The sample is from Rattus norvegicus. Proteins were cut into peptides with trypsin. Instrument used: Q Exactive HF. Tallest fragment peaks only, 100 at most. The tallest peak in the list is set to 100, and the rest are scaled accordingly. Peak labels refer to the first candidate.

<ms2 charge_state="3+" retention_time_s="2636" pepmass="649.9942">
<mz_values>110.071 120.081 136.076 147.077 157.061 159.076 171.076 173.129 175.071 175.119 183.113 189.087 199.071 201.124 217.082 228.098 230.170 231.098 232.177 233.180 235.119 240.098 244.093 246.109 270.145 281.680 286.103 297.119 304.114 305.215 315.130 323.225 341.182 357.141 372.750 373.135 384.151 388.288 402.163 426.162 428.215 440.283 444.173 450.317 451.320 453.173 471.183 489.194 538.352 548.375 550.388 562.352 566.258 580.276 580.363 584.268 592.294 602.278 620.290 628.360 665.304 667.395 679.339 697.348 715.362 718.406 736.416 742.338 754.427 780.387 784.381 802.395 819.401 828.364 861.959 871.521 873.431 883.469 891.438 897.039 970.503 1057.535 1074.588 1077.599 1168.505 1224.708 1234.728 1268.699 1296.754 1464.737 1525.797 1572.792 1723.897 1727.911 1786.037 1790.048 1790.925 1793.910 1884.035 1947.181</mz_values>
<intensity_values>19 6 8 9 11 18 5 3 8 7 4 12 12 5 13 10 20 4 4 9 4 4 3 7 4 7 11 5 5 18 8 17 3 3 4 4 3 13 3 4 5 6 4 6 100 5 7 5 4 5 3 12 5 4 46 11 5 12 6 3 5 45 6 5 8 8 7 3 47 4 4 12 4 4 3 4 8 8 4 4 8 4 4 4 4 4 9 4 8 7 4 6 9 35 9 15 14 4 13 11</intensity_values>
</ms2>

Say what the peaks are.
147.077 -> internal SS-CO; 157.061 -> internal SS-H2O; 159.076 -> b2; 173.129 -> internal SI-CO; 175.071 -> internal SS; 183.113 -> internal SI-H2O; 189.087 -> internal SE-CO; 199.071 -> internal SE-H2O; 201.124 -> internal SI; 217.082 -> internal SE; 228.098 -> b3-H2O; 246.109 -> b3; 281.680 -> y2-H2O^2+; 286.103 -> internal SSE-H2O; 304.114 -> internal SSE; 305.215 -> whole tag; 315.130 -> b4-H2O; 402.163 -> b5-H2O; 451.320 -> y1; 489.194 -> b6-H2O; 562.352 -> y2-H2O; 580.363 -> y2; 592.294 -> a7; 602.278 -> b7-H2O; 620.290 -> b7; 667.395 -> y3; 715.362 -> b8-H2O; 736.416 -> y4-H2O; 754.427 -> y4; 802.395 -> b9-H2O; 873.431 -> b10-H2O; 883.469 -> y5; 891.438 -> b10; 970.503 -> y6; 1057.535 -> y7

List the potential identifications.
TGSSSSILSASSESSEK[TMTpro], 99%

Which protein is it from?
Adenomatous polyposis coli protein (Apc, P70478), residues 2567 to 2583.